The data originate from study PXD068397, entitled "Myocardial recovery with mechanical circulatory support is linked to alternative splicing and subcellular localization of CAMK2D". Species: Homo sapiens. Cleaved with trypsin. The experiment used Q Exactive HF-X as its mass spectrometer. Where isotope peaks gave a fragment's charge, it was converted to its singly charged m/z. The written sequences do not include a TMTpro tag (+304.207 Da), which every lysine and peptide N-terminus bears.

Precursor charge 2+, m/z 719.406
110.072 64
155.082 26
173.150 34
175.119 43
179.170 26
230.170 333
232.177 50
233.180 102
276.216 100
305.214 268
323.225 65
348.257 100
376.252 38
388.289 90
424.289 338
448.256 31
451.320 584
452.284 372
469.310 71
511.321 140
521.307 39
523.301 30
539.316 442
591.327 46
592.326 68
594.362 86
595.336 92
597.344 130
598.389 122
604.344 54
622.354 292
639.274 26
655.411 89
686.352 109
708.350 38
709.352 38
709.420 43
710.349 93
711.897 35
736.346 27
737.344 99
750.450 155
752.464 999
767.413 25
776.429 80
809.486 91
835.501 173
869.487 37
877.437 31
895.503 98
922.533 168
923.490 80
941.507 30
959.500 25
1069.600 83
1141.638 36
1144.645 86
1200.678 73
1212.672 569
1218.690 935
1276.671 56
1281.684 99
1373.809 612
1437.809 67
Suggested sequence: FSM[+15.9949]PGFK, probability 99%
Molecular formula: C55[13C]14H106N10[15N]4O16S
Monoisotopic mass: 1436.7983 Da
Intensity explained: 46%
Cleavages seen: 6 of 6
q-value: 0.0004
From protein: Neuroblast differentiation-associated protein AHNAK (AHNAK, Q09666)
Species: Homo sapiens
Precursor neutral mass: 1436.797 Da
Peaks accounted for: whole tag at 305.214 | a1 at 424.289 | y1 at 451.320 | b1 at 452.284 | a2 at 511.321 | b2-H2O at 521.307 | b2 at 539.316 | y2 at 598.389 | b3-CH4SO at 622.354 | y3 at 655.411 | b3 at 686.352 | y4 at 752.464 | b5-CH4SO at 776.429 | y5-CH4SO at 835.501 | y6-CH4SO at 922.533 | b6-CH4SO at 923.490 | prec at 1437.809